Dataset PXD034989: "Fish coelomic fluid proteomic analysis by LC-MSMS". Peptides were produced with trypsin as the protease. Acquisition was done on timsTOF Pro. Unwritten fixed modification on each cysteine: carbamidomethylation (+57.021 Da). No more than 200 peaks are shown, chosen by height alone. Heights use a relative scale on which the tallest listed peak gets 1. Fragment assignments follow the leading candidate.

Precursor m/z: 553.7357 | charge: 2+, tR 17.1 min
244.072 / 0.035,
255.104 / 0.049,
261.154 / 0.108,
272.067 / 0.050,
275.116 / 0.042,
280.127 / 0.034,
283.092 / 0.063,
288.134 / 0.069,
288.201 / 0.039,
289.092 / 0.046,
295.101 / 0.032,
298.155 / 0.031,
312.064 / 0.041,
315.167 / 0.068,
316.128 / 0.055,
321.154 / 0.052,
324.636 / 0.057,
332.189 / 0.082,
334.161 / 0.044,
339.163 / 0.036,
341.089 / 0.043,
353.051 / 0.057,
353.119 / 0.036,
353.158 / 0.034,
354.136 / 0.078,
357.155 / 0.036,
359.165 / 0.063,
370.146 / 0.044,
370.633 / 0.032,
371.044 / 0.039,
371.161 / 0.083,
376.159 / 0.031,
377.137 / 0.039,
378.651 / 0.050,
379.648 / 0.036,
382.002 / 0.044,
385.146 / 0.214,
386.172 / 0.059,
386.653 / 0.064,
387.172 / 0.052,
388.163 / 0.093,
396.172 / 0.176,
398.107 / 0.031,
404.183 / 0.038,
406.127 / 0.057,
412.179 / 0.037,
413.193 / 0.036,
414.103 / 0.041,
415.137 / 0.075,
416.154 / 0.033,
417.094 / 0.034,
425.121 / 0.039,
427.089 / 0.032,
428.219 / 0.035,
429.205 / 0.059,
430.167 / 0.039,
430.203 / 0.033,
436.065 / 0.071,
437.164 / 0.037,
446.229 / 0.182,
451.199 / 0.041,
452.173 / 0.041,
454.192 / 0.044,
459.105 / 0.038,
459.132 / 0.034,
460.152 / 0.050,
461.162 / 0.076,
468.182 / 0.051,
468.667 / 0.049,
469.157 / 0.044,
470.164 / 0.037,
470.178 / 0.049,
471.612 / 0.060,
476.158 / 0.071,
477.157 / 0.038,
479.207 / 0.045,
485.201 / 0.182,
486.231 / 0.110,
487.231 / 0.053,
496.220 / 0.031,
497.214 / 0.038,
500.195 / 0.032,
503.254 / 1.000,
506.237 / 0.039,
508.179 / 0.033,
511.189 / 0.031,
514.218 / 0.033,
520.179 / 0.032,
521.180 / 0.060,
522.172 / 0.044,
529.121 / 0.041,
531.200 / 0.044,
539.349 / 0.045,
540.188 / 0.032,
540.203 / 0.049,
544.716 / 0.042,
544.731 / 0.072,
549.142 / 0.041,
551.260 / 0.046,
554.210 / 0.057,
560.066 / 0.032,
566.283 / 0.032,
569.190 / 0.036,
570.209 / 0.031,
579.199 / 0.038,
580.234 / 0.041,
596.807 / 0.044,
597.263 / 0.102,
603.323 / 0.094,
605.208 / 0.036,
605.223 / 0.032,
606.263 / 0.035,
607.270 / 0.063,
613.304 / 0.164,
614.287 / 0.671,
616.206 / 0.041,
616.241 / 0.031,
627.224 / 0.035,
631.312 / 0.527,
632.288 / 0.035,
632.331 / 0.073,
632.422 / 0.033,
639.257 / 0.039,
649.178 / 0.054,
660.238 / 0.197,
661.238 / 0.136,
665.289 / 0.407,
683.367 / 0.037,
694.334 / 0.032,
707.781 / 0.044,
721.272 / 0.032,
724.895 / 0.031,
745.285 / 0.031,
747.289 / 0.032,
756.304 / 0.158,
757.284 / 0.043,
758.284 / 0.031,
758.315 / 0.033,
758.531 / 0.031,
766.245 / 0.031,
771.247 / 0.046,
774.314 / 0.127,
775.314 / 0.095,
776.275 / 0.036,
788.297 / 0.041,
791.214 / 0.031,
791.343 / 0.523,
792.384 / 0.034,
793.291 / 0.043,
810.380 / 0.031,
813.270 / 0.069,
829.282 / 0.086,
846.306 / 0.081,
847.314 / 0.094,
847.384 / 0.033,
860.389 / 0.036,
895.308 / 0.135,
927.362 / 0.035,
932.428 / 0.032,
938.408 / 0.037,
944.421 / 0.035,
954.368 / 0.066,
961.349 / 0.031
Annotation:
261.154  y2
332.189  y3
446.229  y4
503.254  y5
631.312  y6
791.343  y7
396.172  y7²⁺
938.408  y8
316.128  b3
476.158  b4
846.306  b8
315.167  y3-NH3
428.219  y4-H2O
429.205  y4-NH3
486.231  y5-NH3
614.287  y6-NH3
774.314  y7-NH3
459.132  b4-NH3
829.282  b8-NH3
288.134  a3
544.731  p-H2O²⁺
289.092  internal CQ
477.157  b4 M+1
487.231  y5-NH3 M+1
775.314  y7-NH3 M+1
Proposed peptides:
#1 [Gln->pyro-Glu]-QGFCQGNANK | secure, 99%
PTMs: cyclisation to pyroglutamate on the N-terminus
Molecular formula: C45H67N15O16S
Monoisotopic mass: 1105.4611 Da
Error: -3.8 ppm
Share of listed intensity explained: 38%
Bonds covered: 7 of 9
Protein: Protein AMBP (LOC116035099, A0A8C9X698)
Location: 319-328
Order not fixed by the main ion series: Q1-G2, N9-K10